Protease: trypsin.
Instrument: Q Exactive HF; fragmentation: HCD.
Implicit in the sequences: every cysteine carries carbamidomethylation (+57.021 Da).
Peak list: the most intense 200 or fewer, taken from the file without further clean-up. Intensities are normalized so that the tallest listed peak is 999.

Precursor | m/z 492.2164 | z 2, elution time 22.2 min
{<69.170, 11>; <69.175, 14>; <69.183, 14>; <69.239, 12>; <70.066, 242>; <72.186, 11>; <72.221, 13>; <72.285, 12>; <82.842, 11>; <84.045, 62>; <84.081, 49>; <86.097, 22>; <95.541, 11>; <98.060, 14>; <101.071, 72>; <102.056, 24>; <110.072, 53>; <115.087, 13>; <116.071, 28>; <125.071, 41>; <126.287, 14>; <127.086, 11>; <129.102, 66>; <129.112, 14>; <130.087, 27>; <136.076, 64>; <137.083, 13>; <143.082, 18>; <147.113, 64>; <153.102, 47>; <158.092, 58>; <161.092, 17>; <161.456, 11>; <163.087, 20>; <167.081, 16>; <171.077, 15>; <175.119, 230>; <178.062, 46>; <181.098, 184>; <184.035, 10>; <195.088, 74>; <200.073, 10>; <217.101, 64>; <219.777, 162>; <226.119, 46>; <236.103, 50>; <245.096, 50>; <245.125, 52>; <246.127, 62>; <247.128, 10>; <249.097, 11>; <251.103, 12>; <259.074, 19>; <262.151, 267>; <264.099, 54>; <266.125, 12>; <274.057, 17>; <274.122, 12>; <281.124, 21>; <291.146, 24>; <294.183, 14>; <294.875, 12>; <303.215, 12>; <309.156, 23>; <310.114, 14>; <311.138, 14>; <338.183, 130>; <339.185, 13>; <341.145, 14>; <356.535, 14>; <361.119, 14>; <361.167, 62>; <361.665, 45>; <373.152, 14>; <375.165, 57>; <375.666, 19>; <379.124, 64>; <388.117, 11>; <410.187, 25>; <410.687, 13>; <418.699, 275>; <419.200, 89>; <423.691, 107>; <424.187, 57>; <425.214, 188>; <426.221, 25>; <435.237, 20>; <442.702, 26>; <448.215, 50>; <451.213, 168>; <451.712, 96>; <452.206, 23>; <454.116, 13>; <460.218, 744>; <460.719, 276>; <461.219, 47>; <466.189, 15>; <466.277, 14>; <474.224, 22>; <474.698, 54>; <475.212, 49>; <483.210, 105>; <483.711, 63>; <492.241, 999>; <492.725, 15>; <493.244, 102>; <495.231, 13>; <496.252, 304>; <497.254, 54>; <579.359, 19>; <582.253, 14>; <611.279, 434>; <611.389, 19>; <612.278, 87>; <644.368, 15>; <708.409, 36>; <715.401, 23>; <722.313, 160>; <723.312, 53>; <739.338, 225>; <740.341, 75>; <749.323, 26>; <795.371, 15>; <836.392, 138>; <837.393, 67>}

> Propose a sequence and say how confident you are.
M(+15.99)PQDASYR
Confidence: 0.99

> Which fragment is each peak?
70.07 (imm. P); 84.05 (imm. Q-NH3); 101.07 (imm. Q); 129.11 (imm. R); 136.08 (imm. Y); 158.09 (y1-NH3); 175.12 (y1); 181.10 (b2-CH4SO); 217.10 (a2); 226.12 (internal PQ); 245.10 (b2); 251.10 (internal SY); 309.16 (b3-CH4SO); 338.18 (y2); 339.19 (y2 13C); 341.15 (internal PQD); 361.17 (y6-H2O²⁺); 373.15 (b3); 410.19 (y7-NH3²⁺); 410.69 (y7-NH3²⁺ 13C); 418.70 (y7²⁺); 419.20 (y7²⁺ 13C); 425.21 (y3); 426.22 (y3 13C); 460.22 (precursor-CH4SO²⁺); 460.72 (precursor-CH4SO²⁺ 13C); 461.22 (precursor-CH4SO²⁺ 13C2); 483.21 (precursor-H2O²⁺); 483.71 (precursor-H2O²⁺ 13C); 496.25 (y4); 497.25 (y4 13C); 582.25 (b6-CH4SO); 611.28 (y5); 612.28 (y5 13C); 722.31 (y6-NH3); 723.31 (y6-NH3 13C); 739.34 (y6); 740.34 (y6 13C); 836.39 (y7); 837.39 (y7 13C)